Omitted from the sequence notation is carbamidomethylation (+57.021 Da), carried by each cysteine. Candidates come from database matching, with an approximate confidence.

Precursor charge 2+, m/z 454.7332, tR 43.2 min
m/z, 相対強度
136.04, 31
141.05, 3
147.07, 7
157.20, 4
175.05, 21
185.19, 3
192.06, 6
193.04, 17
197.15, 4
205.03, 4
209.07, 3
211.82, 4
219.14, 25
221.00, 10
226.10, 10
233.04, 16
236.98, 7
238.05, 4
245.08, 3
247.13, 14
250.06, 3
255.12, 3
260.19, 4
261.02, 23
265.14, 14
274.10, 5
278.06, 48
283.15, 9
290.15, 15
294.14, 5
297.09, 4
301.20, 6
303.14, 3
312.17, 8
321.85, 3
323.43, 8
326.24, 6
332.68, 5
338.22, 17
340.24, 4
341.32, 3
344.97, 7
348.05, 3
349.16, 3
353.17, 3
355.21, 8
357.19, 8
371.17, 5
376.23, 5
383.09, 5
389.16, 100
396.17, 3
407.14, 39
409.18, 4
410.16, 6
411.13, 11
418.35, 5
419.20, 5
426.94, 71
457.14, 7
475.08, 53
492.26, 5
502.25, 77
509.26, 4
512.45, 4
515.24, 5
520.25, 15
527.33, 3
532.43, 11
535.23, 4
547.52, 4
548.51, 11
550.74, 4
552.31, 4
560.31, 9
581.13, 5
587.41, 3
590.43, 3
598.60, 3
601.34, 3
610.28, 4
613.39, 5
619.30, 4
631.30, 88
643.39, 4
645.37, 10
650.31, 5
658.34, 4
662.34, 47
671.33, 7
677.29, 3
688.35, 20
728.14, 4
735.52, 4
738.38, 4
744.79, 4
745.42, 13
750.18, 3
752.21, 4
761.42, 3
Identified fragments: [(389.16, "y3"), (631.30, "y5"), (502.25, "y4"), (278.06, "b2"), (407.14, "b3"), (261.02, "b2-NH3"), (175.05, "y1"), (290.15, "y2"), (520.25, "b4"), (745.42, "y6"), (371.17, "y3-H2O"), (619.30, "b5"), (250.06, "a2"), (601.34, "b5-H2O")]
Proposed sequence: YNEIVDR (near certain, 99%)
PTMs: none | Explained intensity: 39%

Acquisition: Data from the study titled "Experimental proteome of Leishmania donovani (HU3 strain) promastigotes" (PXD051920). The sample was obtained from Leishmania donovani. Conditions of this sample: strain: HU3; material: promastigote cells; time: mid-logarithmic growth phase; medium: RPMI with 10% fetal bovine serum and hemin. The protein sample was treated with trypsin for digestion. Instrument = LTQ Orbitrap Velos. Low-resolution MS/MS; allow 0.5 m/z on fragment masses.